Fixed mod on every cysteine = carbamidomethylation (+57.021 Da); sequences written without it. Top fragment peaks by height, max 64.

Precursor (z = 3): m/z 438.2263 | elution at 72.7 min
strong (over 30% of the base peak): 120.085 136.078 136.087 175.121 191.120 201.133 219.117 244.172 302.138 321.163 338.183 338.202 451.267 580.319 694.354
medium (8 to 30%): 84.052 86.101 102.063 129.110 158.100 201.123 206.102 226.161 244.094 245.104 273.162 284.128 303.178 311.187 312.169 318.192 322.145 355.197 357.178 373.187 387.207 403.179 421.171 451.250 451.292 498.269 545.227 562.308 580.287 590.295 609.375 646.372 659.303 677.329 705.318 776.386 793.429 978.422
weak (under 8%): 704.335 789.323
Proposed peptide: FAVSDVNELYR
Match confidence: 0.99
Formula: C59H89N15O19 | Monoisotopic mass: 1311.6459 Da | Cleavages seen: 8 of 10 | Protein: Bifunctional DNA-directed RNA polymerase subunit beta-beta' (rpoBC, O25806) | Organism: Helicobacter pylori | Neutral mass: 1311.657 Da
Explained peaks: a_1 120.085, Y immonium 136.078, y_1-NH3 158.100, y_1 175.121, a_2 191.120, b_2 219.117, internal NE 244.094, internal VSD-H2O 284.128, internal VSD 302.138, b_3 318.192, y_2-NH3 321.163, y_2 338.183, internal NEL 357.178, b_4-H2O 387.207, y_3 451.267, y_8 2+ 498.269, y_4-H2O 562.308, y_4 580.319, y_5-NH3 677.329, y_5 694.354, y_6-NH3 776.386, y_6 793.429, y_8-NH3 978.422

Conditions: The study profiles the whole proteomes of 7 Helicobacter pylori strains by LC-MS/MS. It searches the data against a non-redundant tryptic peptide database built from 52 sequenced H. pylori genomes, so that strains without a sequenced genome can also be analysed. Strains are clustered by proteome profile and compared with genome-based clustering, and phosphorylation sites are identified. Conditions of this sample: organism: Helicobacter pylori. Enzyme used for proteolysis: trypsin.